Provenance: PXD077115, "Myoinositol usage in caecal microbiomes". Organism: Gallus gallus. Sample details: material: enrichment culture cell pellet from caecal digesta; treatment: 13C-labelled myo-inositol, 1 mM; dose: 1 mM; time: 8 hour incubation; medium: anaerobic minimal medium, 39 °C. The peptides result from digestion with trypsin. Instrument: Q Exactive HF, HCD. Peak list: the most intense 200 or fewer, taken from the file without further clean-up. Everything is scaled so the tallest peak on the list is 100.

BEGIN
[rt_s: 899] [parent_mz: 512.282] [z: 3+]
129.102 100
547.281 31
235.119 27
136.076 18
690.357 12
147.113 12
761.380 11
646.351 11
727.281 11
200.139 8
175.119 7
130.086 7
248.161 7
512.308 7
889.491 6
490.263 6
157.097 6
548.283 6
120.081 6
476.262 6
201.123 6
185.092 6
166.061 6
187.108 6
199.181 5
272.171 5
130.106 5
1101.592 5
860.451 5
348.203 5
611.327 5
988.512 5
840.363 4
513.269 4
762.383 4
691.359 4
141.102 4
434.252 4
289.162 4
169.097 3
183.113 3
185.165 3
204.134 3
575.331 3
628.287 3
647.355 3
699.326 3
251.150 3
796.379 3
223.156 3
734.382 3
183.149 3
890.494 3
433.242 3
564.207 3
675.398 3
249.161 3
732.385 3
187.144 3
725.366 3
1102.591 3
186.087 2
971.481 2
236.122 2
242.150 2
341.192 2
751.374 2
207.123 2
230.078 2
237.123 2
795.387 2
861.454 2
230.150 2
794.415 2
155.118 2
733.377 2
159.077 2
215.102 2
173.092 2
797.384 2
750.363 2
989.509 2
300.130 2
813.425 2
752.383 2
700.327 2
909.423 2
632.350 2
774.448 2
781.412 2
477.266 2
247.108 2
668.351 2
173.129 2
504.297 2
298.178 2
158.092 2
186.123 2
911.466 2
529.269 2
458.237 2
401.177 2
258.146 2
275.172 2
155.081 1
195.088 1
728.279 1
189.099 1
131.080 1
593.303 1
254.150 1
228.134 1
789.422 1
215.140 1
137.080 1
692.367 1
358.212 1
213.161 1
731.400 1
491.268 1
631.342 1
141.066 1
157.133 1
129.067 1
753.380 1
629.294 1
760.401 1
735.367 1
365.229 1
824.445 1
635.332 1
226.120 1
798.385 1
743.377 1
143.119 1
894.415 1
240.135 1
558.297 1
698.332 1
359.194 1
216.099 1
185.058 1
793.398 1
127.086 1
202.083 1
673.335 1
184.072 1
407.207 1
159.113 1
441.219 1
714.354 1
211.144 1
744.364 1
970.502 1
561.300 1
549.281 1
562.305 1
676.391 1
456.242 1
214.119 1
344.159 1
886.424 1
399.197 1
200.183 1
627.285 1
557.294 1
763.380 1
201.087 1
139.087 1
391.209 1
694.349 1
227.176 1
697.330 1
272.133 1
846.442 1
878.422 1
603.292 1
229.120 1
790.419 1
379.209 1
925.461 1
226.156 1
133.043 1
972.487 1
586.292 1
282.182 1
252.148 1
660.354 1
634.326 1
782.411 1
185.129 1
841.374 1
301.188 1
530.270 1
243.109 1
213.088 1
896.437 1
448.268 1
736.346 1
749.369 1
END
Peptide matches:
- AKPHIQVDVGGGQTK, probability 99%
Molecular formula: C66H111N21O21; Share of listed intensity explained: 49%; Backbone bonds with an ion: 11 of 14; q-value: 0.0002; Neutral mass: 1533.824 Da
Annotation:
129.102  y1-H2O
130.086  y1-NH3
130.106  y1-H2O 13C
147.113  y1
183.113  b2-NH3
200.139  b2
214.119  int VGG
230.150  y2-H2O
243.109  int GGQ
248.161  y2
249.161  y2 13C
300.130  int GGGQ
344.159  int GGQT
348.203  int PHI
358.212  y3-H2O
359.194  y3-NH3
379.209  int HIQ
433.242  y4
434.252  b4
476.262  int PHIQ
477.266  int PHIQ 13C
490.263  y5
491.268  y5 13C
529.269  y6-H2O
530.270  y6-H2O 13C
547.281  y6
548.283  y6 13C
575.331  int PHIQV
635.332  b13-H2O++
646.351  y7
647.355  y7 13C
668.351  y13++
675.398  b6
690.357  int PHIQVD
691.359  int PHIQVD 13C
692.367  int PHIQVD 13C2
743.377  y8-H2O
744.364  y8-NH3
761.380  y8
762.383  y8 13C
763.380  y8 13C2
860.451  y9
861.454  y9 13C
889.491  b8
890.494  b8 13C
970.502  y10-H2O
971.481  y10-NH3
972.487  y10-NH3 13C
988.512  y10
989.509  y10 13C
1101.592  y11
1102.591  y11 13C